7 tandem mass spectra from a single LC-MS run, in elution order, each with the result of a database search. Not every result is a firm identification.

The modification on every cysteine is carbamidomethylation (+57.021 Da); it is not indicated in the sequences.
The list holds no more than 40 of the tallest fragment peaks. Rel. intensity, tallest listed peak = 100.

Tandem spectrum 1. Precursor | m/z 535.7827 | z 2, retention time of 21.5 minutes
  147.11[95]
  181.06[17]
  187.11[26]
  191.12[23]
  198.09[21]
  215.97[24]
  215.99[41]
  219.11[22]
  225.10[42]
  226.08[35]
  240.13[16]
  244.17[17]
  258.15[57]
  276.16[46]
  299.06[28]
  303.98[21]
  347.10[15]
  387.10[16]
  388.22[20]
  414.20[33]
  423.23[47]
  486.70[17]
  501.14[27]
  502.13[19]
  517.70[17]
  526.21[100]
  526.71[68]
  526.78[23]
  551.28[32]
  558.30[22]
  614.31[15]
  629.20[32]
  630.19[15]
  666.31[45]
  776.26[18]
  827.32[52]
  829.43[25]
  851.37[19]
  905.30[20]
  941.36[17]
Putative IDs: {"QLAAESGAPAR": "possible"}
Marked peaks:
  147.11[95] <?>
  181.06[17] <?>
  187.11[26] <?>
  191.12[23] <?>
  198.09[21] <?>
  215.97[24] <?>
  215.99[41] <?>
  219.11[22] <?>
  225.10[42] <?>
  226.08[35] <?>
  240.13[16] <?>
  244.17[17] <?>
  258.15[57] <?>
  276.16[46] <?>
  299.06[28] <?>
  303.98[21] <?>
  347.10[15] <?>
  387.10[16] <?>
  388.22[20] <?>
  414.20[33] <?>
  423.23[47] <?>
  486.70[17] <?>
  501.14[27] <?>
  502.13[19] <?>
  517.70[17] <?>
  526.21[100] <?>
  526.71[68] <?>
  526.78[23] <precursor-18^2>
  551.28[32] <?>
  558.30[22] <y6>
  614.31[15] <?>
  629.20[32] <?>
  630.19[15] <?>
  666.31[45] <?>
  776.26[18] <?>
  827.32[52] <?>
  829.43[25] <y9>
  851.37[19] <?>
  905.30[20] <?>
  941.36[17] <?>

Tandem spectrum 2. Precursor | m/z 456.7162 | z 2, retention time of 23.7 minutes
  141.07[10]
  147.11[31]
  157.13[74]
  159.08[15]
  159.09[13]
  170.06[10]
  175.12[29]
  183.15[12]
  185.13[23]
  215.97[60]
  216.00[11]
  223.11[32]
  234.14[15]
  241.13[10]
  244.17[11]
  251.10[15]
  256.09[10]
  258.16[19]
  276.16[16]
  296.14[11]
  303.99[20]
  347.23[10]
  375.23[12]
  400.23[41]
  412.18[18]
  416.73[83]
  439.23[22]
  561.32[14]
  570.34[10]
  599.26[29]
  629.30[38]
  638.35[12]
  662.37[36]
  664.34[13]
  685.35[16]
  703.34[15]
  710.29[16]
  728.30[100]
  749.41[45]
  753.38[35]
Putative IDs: {"AIECYTR": "confident"}
Protein: RNA polymerase II-associated protein 3 (RPAP3, A0AAA9SL80)
Marked peaks:
  141.07[10] <?>
  147.11[31] <?>
  157.13[74] <a2>
  159.08[15] <?>
  159.09[13] <?>
  170.06[10] <?>
  175.12[29] <y1>
  183.15[12] <?>
  185.13[23] <b2>
  215.97[60] <?>
  216.00[11] <?>
  223.11[32] <?>
  234.14[15] <?>
  241.13[10] <?>
  244.17[11] <?>
  251.10[15] <?>
  256.09[10] <?>
  258.16[19] <y2-18>
  276.16[16] <y2>
  296.14[11] <?>
  303.99[20] <?>
  347.23[10] <?>
  375.23[12] <?>
  400.23[41] <?>
  412.18[18] <?>
  416.73[83] <?>
  439.23[22] <y3>
  561.32[14] <?>
  570.34[10] <?>
  599.26[29] <y4>
  629.30[38] <?>
  638.35[12] <?>
  662.37[36] <?>
  664.34[13] <?>
  685.35[16] <?>
  703.34[15] <?>
  710.29[16] <y5-18>
  728.30[100] <y5>
  749.41[45] <?>
  753.38[35] <?>

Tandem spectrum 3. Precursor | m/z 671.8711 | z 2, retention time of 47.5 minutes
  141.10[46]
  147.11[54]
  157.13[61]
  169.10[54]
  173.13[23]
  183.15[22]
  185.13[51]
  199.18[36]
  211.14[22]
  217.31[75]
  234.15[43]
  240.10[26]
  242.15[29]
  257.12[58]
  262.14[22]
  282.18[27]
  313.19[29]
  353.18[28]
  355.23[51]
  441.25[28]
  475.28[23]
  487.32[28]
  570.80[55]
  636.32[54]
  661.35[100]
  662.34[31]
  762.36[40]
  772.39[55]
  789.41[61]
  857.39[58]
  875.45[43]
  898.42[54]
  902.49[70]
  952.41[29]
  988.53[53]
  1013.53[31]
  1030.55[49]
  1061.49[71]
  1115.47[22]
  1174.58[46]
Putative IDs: {"ALQQLQGELQSK": "confident"}
Protein: Phosphodiesterase 4D interacting protein (PDE4DIP, A0A3Q1LKW4)
Marked peaks:
  141.10[46] <?>
  147.11[54] <y1>
  157.13[61] <a2>
  169.10[54] <?>
  173.13[23] <?>
  183.15[22] <?>
  185.13[51] <b2>
  199.18[36] <?>
  211.14[22] <?>
  217.31[75] <?>
  234.15[43] <y2>
  240.10[26] <?>
  242.15[29] <internal-LQ>
  257.12[58] <internal-QQ>
  262.14[22] <?>
  282.18[27] <?>
  313.19[29] <b3>
  353.18[28] <?>
  355.23[51] <?>
  441.25[28] <b4>
  475.28[23] <y4>
  487.32[28] <?>
  570.80[55] <?>
  636.32[54] <?>
  661.35[100] <y6>
  662.34[31] <?>
  762.36[40] <?>
  772.39[55] <?>
  789.41[61] <y7>
  857.39[58] <?>
  875.45[43] <?>
  898.42[54] <?>
  902.49[70] <y8>
  952.41[29] <?>
  988.53[53] <?>
  1013.53[31] <y9-17>
  1030.55[49] <y9>
  1061.49[71] <?>
  1115.47[22] <?>
  1174.58[46] <?>

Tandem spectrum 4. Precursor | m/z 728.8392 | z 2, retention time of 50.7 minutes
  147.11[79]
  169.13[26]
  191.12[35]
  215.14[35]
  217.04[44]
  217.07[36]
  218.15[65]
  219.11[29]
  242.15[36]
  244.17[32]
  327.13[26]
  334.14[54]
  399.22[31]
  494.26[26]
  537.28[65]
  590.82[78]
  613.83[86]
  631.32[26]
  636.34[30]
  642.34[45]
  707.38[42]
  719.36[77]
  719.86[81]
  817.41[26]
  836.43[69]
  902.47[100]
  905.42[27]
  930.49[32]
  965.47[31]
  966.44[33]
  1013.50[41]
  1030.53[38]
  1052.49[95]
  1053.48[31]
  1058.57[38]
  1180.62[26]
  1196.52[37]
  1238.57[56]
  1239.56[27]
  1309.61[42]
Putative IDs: {"FADASEEAVSFQR": "confident"}
Protein: CAP-Gly domain containing linker protein 1 (CLIP1, A0A3Q1MMB2)
Marked peaks:
  147.11[79] <?>
  169.13[26] <?>
  191.12[35] <a2>
  215.14[35] <?>
  217.04[44] <?>
  217.07[36] <?>
  218.15[65] <?>
  219.11[29] <b2>
  242.15[36] <?>
  244.17[32] <?>
  327.13[26] <?>
  334.14[54] <b3>
  399.22[31] <?>
  494.26[26] <?>
  537.28[65] <y4>
  590.82[78] <?>
  613.83[86] <?>
  631.32[26] <?>
  636.34[30] <y5>
  642.34[45] <?>
  707.38[42] <y6>
  719.36[77] <?>
  719.86[81] <?>
  817.41[26] <?>
  836.43[69] <y7>
  902.47[100] <?>
  905.42[27] <?>
  930.49[32] <?>
  965.47[31] <y8>
  966.44[33] <?>
  1013.50[41] <?>
  1030.53[38] <?>
  1052.49[95] <y9>
  1053.48[31] <?>
  1058.57[38] <?>
  1180.62[26] <?>
  1196.52[37] <?>
  1238.57[56] <y11>
  1239.56[27] <?>
  1309.61[42] <y12>

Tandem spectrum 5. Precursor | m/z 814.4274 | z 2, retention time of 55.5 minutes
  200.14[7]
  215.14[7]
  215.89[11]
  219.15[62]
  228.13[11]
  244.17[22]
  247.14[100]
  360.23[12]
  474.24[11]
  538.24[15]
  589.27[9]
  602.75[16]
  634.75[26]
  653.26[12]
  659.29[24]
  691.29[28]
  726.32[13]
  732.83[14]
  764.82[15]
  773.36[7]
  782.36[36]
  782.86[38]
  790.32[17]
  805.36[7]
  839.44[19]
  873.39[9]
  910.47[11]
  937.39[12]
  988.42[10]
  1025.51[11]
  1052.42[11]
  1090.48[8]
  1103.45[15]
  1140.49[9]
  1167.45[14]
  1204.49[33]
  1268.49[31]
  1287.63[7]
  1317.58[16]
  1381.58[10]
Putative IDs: {"QVIYVDAPAPENGVR": "probable"}
Protein: Basement membrane-specific heparan sulfate proteoglycan core protein (LAMA1, F1MEG3)
Marked peaks:
  200.14[7] <a2>
  215.14[7] <?>
  215.89[11] <?>
  219.15[62] <?>
  228.13[11] <b2>
  244.17[22] <?>
  247.14[100] <?>
  360.23[12] <?>
  474.24[11] <?>
  538.24[15] <?>
  589.27[9] <?>
  602.75[16] <?>
  634.75[26] <?>
  653.26[12] <?>
  659.29[24] <?>
  691.29[28] <?>
  726.32[13] <?>
  732.83[14] <?>
  764.82[15] <?>
  773.36[7] <?>
  782.36[36] <?>
  782.86[38] <?>
  790.32[17] <?>
  805.36[7] <?>
  839.44[19] <y8>
  873.39[9] <?>
  910.47[11] <y9>
  937.39[12] <?>
  988.42[10] <?>
  1025.51[11] <y10>
  1052.42[11] <?>
  1090.48[8] <?>
  1103.45[15] <?>
  1140.49[9] <?>
  1167.45[14] <?>
  1204.49[33] <?>
  1268.49[31] <?>
  1287.63[7] <y12>
  1317.58[16] <?>
  1381.58[10] <?>
Further peaks fit a co-eluting peptide: VFITDDFHDM[Oxidation]M[Oxidation]PK (2+), giving y2 244.17, b2 247.14, b3 360.23, y4 538.24, y5 653.26, y6 790.32, y7 937.39, y8 1052.42, b9 1090.48, y9 1167.45, y10 1268.49, y11 1381.58

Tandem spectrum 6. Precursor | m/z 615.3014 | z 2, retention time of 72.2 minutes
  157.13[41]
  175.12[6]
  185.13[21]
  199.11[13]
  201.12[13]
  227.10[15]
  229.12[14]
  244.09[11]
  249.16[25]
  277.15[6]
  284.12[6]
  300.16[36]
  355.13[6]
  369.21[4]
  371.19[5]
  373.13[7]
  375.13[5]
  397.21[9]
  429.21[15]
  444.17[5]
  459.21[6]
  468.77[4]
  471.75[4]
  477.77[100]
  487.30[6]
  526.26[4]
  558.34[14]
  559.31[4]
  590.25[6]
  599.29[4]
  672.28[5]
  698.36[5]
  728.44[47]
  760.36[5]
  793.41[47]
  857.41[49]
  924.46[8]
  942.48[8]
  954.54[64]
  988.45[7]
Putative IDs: {"TGEPFVFNYR": "probable"}
Marked peaks:
  157.13[41] <?>
  175.12[6] <y1>
  185.13[21] <?>
  199.11[13] <?>
  201.12[13] <?>
  227.10[15] <?>
  229.12[14] <?>
  244.09[11] <?>
  249.16[25] <?>
  277.15[6] <?>
  284.12[6] <?>
  300.16[36] <?>
  355.13[6] <?>
  369.21[4] <?>
  371.19[5] <?>
  373.13[7] <?>
  375.13[5] <?>
  397.21[9] <?>
  429.21[15] <?>
  444.17[5] <?>
  459.21[6] <?>
  468.77[4] <?>
  471.75[4] <y7^2>
  477.77[100] <?>
  487.30[6] <?>
  526.26[4] <?>
  558.34[14] <?>
  559.31[4] <?>
  590.25[6] <?>
  599.29[4] <y4>
  672.28[5] <?>
  698.36[5] <y5>
  728.44[47] <?>
  760.36[5] <b7-18>
  793.41[47] <?>
  857.41[49] <?>
  924.46[8] <?>
  942.48[8] <y7>
  954.54[64] <?>
  988.45[7] <?>

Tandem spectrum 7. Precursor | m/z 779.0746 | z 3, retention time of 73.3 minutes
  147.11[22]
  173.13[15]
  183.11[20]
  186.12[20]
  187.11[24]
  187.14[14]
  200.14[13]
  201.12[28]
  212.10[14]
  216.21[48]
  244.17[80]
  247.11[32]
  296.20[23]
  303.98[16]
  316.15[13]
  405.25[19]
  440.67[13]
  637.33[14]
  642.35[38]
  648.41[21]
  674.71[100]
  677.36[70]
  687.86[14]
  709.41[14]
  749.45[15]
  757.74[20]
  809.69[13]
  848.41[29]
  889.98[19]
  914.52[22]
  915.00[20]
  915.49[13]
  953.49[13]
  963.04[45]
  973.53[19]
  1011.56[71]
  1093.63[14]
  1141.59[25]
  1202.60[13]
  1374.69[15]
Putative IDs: {"AKM[Oxidation]DAQQEPNIQLDHLNLLK": "probable"}
Protein: Nucleobindin-1 (NUCB1, Q0P569)
Marked peaks:
  147.11[22] <y1>
  173.13[15] <?>
  183.11[20] <b2-17>
  186.12[20] <?>
  187.11[24] <?>
  187.14[14] <y3^2>
  200.14[13] <b2>
  201.12[28] <?>
  212.10[14] <?>
  216.21[48] <?>
  244.17[80] <y4^2>
  247.11[32] <?>
  296.20[23] <?>
  303.98[16] <?>
  316.15[13] <?>
  405.25[19] <?>
  440.67[13] <?>
  637.33[14] <?>
  642.35[38] <?>
  648.41[21] <?>
  674.71[100] <?>
  677.36[70] <?>
  687.86[14] <?>
  709.41[14] <y12^2>
  749.45[15] <?>
  757.74[20] <precursor-64^3>
  809.69[13] <?>
  848.41[29] <?>
  889.98[19] <?>
  914.52[22] <?>
  915.00[20] <?>
  915.49[13] <?>
  953.49[13] <?>
  963.04[45] <?>
  973.53[19] <?>
  1011.56[71] <?>
  1093.63[14] <y9>
  1141.59[25] <?>
  1202.60[13] <?>
  1374.69[15] <?>

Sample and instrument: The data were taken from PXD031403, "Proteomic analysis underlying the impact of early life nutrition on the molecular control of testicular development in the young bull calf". The sample was prepared from Bos taurus. Proteins were proteolysed with trypsin. Instrument: Q Exactive (fragmentation by HCD).